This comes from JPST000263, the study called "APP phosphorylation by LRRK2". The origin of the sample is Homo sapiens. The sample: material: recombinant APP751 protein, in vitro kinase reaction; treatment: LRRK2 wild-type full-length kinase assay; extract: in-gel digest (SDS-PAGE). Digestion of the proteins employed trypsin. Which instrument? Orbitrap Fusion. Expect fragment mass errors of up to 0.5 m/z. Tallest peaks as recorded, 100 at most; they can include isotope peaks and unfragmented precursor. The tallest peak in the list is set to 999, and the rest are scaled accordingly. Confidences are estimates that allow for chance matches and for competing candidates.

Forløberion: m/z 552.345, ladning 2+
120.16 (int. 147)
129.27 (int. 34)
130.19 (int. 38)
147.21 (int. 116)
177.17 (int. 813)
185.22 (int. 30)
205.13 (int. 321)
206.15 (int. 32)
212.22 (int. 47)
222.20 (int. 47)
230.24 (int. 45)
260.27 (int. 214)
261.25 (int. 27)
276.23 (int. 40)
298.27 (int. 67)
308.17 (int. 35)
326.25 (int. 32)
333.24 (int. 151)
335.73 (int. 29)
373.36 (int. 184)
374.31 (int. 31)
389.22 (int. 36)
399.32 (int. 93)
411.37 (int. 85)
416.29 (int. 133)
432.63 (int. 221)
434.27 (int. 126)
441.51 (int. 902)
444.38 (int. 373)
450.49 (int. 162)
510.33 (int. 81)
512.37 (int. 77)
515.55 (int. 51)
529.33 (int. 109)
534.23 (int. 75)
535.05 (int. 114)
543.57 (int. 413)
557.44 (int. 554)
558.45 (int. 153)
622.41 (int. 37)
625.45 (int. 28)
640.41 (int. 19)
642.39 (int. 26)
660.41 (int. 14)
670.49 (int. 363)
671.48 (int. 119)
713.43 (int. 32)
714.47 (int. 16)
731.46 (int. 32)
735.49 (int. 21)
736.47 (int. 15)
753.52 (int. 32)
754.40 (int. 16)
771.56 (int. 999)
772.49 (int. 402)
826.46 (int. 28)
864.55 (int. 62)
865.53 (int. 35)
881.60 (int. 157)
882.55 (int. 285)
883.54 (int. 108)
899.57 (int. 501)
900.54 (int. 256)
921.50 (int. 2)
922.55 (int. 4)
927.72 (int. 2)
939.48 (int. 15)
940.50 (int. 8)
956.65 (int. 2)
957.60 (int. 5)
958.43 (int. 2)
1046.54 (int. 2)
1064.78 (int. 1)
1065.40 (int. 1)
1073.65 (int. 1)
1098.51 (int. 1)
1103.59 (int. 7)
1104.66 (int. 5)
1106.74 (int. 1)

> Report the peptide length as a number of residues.
The peptide has 10 residues.

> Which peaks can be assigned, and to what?
m/z 771.56: y7
m/z 441.51: y8-H2O^2
m/z 177.17: a2
m/z 557.44: y5
m/z 899.57: y8
m/z 543.57: parent-H2O^2
m/z 772.49: y7 13C
m/z 444.38: y4
m/z 670.49: y6
m/z 205.13: b2
m/z 882.55: y8-NH3
m/z 900.54: y8 13C
m/z 260.27: y2
m/z 373.36: y3
m/z 450.49: y8^2
m/z 881.60: y8-H2O
m/z 558.45: y5 13C
m/z 333.24: b3
m/z 120.16: imm(F)
m/z 416.29: b4-H2O
m/z 434.27: b4
m/z 671.48: y6 13C
m/z 147.21: y1
m/z 529.33: b5-H2O
m/z 883.54: y8-NH3 13C
m/z 130.19: y1-NH3
m/z 129.27: y1-H2O
m/z 731.46: b7
m/z 753.52: y7-H2O
m/z 713.43: b7-H2O
m/z 374.31: y3 13C
m/z 335.73: y6^2
m/z 826.46: b8-H2O
m/z 642.39: b6-H2O
m/z 754.40: y7-H2O 13C
m/z 660.41: b6
m/z 957.60: b9
m/z 958.43: b9 13C

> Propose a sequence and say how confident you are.
GFQTILAILK 99%

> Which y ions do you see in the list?
y1, y2, y3, y4, y5, y6, y7 and y8.